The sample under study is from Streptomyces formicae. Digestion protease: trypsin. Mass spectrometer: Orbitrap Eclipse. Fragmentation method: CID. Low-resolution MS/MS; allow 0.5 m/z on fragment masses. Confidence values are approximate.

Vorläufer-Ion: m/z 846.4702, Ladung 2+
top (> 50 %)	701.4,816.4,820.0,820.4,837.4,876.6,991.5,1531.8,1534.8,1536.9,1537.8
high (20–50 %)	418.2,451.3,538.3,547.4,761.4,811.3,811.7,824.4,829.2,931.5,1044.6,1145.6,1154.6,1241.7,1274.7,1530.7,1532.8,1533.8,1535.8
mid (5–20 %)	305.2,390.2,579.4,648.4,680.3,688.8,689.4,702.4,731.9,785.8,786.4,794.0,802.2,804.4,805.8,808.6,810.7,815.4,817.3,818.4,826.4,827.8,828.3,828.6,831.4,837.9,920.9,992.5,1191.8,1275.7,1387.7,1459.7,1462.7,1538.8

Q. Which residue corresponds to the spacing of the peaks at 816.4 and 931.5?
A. The interval measures 115.1 and matches aspartate (D), residue mass 115.0.

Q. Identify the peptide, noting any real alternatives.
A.
1. (tmtpro)-LETLDDYSK(tmtpro): confident

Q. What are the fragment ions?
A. a1 (390.2), b1 (418.2), y1 (451.3), y2 (538.3), b2 (547.4), b3 (648.4), y3 (701.4), y3 iso1 (702.4), b4 (761.4), y4 (816.4), y4 iso1 (817.3), precursor-H2O 2+ (837.4), b5 (876.6), y5 (931.5), b6 (991.5), b6 iso1 (992.5), y6 (1044.6), y7 (1145.6), b7 (1154.6), b8 (1241.7), y8 (1274.7), y8 iso1 (1275.7)

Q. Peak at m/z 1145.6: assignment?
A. m/z 1145.6 corresponds to y7, i.e. the last 7 residues (TLDDYSK), charge 1+.

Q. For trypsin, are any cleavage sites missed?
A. No missed cleavages.

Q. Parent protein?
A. DUF6879 domain-containing protein (KY5_5006c, A0A291QEW5), residues 22 to 30 (not unique: other genes encoding it, 1).

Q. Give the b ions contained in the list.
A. b1, b2, b3, b4, b5, b6, b7 and b8.